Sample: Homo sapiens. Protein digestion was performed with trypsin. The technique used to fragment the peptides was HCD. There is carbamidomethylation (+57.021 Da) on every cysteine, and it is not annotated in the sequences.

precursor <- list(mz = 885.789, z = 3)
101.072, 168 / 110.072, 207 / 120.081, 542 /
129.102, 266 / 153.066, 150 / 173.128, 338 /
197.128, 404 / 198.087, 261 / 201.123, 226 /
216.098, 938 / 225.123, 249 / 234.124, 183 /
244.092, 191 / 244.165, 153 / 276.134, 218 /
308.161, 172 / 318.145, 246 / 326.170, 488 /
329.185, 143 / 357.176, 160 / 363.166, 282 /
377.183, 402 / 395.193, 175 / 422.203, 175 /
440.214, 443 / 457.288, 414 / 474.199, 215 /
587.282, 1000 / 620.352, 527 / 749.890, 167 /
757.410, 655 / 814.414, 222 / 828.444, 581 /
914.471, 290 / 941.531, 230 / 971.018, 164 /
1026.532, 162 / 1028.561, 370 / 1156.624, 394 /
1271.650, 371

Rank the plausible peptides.
[Gln->pyro-Glu]-QITNFQLSIENLDQSLAHYGRPK (firm)

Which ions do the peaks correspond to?
| m/z | ion |
|---|---|
| 101.072 | imm. Q |
| 110.072 | imm. H |
| 120.081 | imm. F |
| 129.102 | y(1)-H2O |
| 173.128 | int. LS-CO |
| 197.128 | a(2) |
| 198.087 | int. TN-H2O |
| 201.123 | int. LS |
| 216.098 | int. TN |
| 225.123 | b(2) |
| 244.092 | int. EN |
| 244.165 | y(2) |
| 276.134 | int. FQ |
| 308.161 | b(3)-H2O |
| 326.170 | b(3) |
| 357.176 | int. IEN |
| 363.166 | int. TNF |
| 422.203 | b(4)-H2O |
| 440.214 | b(4) |
| 457.288 | y(4) |
| 587.282 | b(5) |
| 620.352 | y(5) |
| 749.890 | y(13)++ |
| 757.410 | y(6) |
| 814.414 | y(14)++ |
| 828.444 | y(7) |
| 914.471 | y(16)++ |
| 941.531 | y(8) |
| 971.018 | y(17)++ |
| 1026.532 | y(18)-NH3++ |
| 1156.624 | y(10) |

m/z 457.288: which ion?
m/z 457.288 is y(4): the last 4 residues (GRPK), charge 1+.

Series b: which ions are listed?
b2, b3, b4 and b5.